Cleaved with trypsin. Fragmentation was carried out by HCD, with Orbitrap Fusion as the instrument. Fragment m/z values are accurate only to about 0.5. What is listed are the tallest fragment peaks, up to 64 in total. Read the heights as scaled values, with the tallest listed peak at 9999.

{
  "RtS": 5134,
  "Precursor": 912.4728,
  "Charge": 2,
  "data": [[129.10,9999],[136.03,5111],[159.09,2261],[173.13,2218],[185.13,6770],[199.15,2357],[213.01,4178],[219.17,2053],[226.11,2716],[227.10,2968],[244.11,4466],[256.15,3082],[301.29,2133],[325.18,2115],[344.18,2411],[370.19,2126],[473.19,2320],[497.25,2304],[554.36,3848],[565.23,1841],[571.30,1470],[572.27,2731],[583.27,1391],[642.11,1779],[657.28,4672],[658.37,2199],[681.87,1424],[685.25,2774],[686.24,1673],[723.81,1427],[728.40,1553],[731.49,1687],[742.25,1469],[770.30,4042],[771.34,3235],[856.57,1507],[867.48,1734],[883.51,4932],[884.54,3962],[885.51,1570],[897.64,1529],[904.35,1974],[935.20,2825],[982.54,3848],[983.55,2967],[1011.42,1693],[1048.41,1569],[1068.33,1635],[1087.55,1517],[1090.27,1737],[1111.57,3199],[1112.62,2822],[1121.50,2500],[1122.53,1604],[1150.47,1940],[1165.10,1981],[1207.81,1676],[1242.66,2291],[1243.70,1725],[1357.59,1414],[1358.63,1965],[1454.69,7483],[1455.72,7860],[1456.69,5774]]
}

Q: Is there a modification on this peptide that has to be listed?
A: None to report.

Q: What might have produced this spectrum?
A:
#1 LAANPDMEVLLCGPVGPK (0.99)

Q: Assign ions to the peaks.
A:
244.11 → y(2)
301.29 → y(3)
497.25 → y(5)
554.36 → y(6)
657.28 → y(7)
770.30 → y(8)
883.51 → y(9)
982.54 → y(10)
1111.57 → y(11)
1242.66 → y(12)
1357.59 → y(13)
1454.69 → y(14)
185.13 → b(2)
256.15 → b(3)
370.19 → b(4)
129.10 → y(1)-H2O
226.11 → y(2)-H2O
227.10 → y(2)-NH3
565.23 → b(6)-NH3
1150.47 → b(11)-NH3
685.25 → a(7)
658.37 → y(7) isotope
983.55 → y(10) isotope
1112.62 → y(11) isotope
1243.70 → y(12) isotope
1455.72 → y(14) isotope

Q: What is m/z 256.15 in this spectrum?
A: The ion at m/z 256.15 is b(3), corresponding to the first 3 residues (LAA), charge 1+.

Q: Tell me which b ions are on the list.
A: b2, b3 and b4.

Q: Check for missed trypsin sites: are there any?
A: Zero missed sites.